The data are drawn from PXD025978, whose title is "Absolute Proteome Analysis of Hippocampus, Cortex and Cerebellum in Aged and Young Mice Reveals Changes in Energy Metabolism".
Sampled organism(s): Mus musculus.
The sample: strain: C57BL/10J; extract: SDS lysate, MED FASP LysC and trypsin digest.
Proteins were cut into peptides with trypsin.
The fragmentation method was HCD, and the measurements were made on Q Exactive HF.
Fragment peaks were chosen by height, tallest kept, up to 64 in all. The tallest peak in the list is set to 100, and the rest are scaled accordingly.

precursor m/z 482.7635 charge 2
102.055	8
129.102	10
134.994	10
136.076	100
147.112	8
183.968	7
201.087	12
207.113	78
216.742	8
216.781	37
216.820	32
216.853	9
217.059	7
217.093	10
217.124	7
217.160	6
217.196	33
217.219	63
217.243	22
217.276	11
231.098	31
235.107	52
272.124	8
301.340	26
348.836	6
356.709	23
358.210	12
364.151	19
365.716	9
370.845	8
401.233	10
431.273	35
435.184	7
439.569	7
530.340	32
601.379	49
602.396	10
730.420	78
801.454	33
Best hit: YAEAVGRAK [confident, 99%]
PTMs: none | Chemical formula: C42H69N13O13 | Calculated mass: 963.5138 Da | Error: -1.4 ppm | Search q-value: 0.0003 | Species: Mus musculus | Measured neutral mass: 963.512 Da
Fragment matches:
102.055	immonium E
129.102	y1-H2O
136.076	immonium Y
147.112	y1
201.087	internal-AE
207.113	a2
217.093	b2-H2O
235.107	b2
272.124	internal-AEA
356.709	y7-H2O 2+
364.151	b3
365.716	y7 2+
401.233	y8 2+
431.273	y4
435.184	b4
530.340	y5
601.379	y6
730.420	y7
801.454	y8